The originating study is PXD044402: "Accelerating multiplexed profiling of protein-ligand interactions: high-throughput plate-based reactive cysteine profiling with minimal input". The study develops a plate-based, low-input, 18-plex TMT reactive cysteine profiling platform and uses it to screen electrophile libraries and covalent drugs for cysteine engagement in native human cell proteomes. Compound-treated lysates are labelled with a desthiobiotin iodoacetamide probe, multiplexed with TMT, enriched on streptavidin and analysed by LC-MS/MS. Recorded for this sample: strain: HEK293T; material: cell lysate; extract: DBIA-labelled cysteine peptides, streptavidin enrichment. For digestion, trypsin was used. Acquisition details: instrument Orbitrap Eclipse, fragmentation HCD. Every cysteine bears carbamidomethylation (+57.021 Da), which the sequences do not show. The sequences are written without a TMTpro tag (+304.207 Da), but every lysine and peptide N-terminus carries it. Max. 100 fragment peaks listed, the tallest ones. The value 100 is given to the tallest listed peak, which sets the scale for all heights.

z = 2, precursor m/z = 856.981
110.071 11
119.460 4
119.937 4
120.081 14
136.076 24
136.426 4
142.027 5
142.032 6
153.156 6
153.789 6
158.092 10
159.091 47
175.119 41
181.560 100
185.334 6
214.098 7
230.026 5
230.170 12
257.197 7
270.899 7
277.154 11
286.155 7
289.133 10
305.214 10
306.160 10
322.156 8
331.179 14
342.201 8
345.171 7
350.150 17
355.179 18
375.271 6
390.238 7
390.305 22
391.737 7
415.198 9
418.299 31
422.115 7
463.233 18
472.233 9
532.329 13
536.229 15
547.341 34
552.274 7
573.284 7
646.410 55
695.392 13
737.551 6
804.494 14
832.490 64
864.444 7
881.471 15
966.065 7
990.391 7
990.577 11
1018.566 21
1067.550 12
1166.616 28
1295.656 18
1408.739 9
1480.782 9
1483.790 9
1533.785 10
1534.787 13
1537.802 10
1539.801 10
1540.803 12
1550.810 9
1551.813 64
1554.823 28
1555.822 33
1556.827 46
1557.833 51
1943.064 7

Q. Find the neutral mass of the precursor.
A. Using (m/z − 1.00728) × 2, the mass is 1711.947 Da.

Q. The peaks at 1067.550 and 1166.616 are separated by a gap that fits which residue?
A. The spacing of 99.066 matches valine (V), whose residue mass is 99.068.

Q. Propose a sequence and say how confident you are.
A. LEVWWYLLMR, almost certain

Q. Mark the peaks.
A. b4+ (832.490), b3+ (646.410), Imm-W (159.091), y1+ (175.119), b2+ (547.341), b1+ (418.299), y8+ (1166.616), Imm-Y (136.076), a1+ (390.305), b5+ (1018.566), internal WYL (463.233), y9+ (1295.656), internal WWY (536.229), y6+ (881.471), a4+ (804.494), y5+ (695.392), y4+ (532.329), y7+ (1067.550), a5+ (990.577), y1-NH3+ (158.092), y2+ (306.160), tag ion (305.214), y2-NH3+ (289.133), internal VWW (472.233), internal EVW (415.198), y6-NH3+ (864.444), internal YLL (390.238)

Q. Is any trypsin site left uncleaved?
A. None.

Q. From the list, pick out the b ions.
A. b1, b2, b3, b4 and b5.